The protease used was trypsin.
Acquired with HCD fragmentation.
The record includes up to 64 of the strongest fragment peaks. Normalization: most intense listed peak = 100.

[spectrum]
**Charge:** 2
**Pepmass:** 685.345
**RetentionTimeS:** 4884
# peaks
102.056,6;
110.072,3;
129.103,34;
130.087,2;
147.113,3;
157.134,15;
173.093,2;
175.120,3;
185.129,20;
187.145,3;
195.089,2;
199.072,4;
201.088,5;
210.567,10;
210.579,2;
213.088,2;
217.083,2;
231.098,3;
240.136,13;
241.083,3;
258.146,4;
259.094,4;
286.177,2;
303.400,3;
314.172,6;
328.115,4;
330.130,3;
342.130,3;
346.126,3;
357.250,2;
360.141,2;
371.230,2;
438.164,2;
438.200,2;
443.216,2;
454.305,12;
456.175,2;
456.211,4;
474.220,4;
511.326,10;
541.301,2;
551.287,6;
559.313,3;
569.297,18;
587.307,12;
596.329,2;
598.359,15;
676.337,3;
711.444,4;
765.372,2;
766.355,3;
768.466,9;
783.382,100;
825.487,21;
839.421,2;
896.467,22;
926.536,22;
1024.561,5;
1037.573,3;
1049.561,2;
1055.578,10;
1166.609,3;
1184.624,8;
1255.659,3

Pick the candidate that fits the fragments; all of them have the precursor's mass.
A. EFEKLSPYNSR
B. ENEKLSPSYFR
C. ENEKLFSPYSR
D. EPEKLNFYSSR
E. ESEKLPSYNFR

E (ESEKLPSYNFR). b and y ions matched to peaks: 1 for A, 2 for B, 1 for C, 1 for D and 8 for E.

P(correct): 0.99
Fragment annotation:
  175.120 y1
  783.382 y6
  896.467 y7
  1024.561 y8
  217.083 b2
  346.126 b3
  474.220 b4
  587.307 b5
  765.372 y6-H2O
  766.355 y6-NH3
  199.072 b2-H2O
  328.115 b3-H2O
  456.211 b4-H2O
  569.297 b5-H2O
  102.056 a1
  559.313 a5
  676.337 p-H2O^2+
  371.230 internal EKL
Probable co-eluting peptide: LAEETGGLSGPPLK, 2+, precursor 684.88. Ions: y1 147.113, b2 185.129, b3 314.172, y3 357.250, b4 443.216, y4 454.305, y5 511.326, y6 598.359, y7 711.444, y8 768.466, y9 825.487, y10 926.536, y11 1055.578, y12 1184.624, y13 1255.659